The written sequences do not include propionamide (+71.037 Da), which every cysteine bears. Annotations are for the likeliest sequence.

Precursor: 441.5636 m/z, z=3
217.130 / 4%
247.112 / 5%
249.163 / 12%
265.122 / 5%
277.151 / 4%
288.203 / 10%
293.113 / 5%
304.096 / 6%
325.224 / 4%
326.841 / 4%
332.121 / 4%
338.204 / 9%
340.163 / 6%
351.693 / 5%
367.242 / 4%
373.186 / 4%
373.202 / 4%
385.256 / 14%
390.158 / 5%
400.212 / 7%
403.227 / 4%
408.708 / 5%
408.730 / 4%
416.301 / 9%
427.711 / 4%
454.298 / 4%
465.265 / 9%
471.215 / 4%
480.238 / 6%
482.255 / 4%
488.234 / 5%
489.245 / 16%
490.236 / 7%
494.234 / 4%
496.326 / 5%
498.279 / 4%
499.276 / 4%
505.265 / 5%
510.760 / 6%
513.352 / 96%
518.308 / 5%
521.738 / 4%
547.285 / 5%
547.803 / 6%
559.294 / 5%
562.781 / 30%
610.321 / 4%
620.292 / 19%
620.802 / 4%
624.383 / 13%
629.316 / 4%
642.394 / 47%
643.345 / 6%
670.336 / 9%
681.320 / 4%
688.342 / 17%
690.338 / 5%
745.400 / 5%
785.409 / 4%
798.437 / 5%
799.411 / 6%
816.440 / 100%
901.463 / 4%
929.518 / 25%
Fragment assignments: 416.30 y(3); 513.35 y(4); 642.39 y(5); 816.44 y(6); 929.52 y(7); 465.27 y(7)++; 496.33 y(4)-NH3; 624.38 y(5)-H2O; 798.44 y(6)-H2O; 799.41 y(6)-NH3; 400.21 y(6)-NH3++; 293.11 int EY; 304.10 int CE
First choice: TEYLCEPLRK
Confidence: 0.99
Alternative assignments: nothing close
Molecular formula: C58H95N15O18S
Calculated monoisotopic mass: 1321.6700 Da
Matched intensity: 50%
Backbone bonds with an ion: 5 of 9
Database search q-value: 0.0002
Observed mass: 1321.669 Da

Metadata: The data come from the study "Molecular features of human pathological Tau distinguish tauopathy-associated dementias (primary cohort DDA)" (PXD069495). The specimen is from Homo sapiens. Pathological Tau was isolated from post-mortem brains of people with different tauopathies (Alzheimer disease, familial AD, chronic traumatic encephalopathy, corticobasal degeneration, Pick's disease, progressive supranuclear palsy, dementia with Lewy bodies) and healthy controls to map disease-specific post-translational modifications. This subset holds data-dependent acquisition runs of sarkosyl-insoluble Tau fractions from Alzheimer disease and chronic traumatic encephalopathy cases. Sample details: material: cerebral cortex; clinical group: Alzheimer disease; extract: sarkosyl-insoluble fraction. Proteolysis was carried out with trypsin. The peptides were measured on timsTOF Pro.